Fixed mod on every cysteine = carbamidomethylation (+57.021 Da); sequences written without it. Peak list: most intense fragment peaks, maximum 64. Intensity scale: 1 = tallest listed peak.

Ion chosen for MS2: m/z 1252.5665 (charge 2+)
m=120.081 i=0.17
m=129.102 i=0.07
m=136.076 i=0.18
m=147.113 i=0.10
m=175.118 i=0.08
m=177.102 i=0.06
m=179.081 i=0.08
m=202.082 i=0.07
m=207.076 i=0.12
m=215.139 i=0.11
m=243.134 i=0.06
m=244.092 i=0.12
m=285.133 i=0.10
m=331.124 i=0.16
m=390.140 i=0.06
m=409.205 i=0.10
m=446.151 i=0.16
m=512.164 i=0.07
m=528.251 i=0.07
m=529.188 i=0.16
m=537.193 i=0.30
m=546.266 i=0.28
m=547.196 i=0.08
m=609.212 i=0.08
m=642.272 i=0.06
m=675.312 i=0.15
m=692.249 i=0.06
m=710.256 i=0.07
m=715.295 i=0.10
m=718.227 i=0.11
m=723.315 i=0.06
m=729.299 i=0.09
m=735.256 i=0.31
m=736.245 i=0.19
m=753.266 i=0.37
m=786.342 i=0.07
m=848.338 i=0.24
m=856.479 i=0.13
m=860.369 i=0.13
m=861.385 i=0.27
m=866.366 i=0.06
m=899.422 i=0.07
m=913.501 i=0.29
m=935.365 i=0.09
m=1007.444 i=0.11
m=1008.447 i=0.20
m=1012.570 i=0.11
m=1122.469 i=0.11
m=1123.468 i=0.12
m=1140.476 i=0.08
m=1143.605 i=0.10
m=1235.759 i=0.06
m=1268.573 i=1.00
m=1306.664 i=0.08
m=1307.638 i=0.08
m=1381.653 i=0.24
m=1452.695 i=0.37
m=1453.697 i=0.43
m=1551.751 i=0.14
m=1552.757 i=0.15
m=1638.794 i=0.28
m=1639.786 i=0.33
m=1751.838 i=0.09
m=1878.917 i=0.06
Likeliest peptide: (carb)-YSNEDTLSVALPYFWEHFDK
Confidence: 99%
Alternatives: none
Modified residues: carbamylation on the N-terminus | Formula: C117H158N26O36 | Cleavages seen: 14 of 19 | Organism: Homo sapiens
Marked peaks: imm. F at 120.081 | y1-H2O at 129.102 | imm. Y at 136.076 | y1 at 147.113 | a1 at 179.081 | int(SN) at 202.082 | b1 at 207.076 | int(TL) at 215.139 | int(NE) at 244.092 | int(HF) at 285.133 | int(SNE) at 331.124 | b3-H2O at 390.140 | y3 at 409.205 | int(SNED) at 446.151 | y4-H2O at 528.251 | b4 at 537.193 | y4 at 546.266 | y5 at 675.312 | int(PYFWE) at 723.315 | b6-H2O at 735.256 | b6-NH3 at 736.245 | b6 at 753.266 | b7-H2O at 848.338 | int(PYFWEH) at 860.369 | y6 at 861.385 | b8-H2O at 935.365 | y7 at 1008.447 | y9 at 1268.573 | y10 at 1381.653 | y11 at 1452.695 | y11 M+1 at 1453.697 | y12 at 1551.751 | y12 M+1 at 1552.757 | y13 at 1638.794 | y13 M+1 at 1639.786

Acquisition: This one is from Homo sapiens. The sample: run type: fraction series; strain: HEK293; material: cells; dose: 250 µg peptide; fraction: 02. Digest: trypsin. The peptide ions were fragmented by HCD.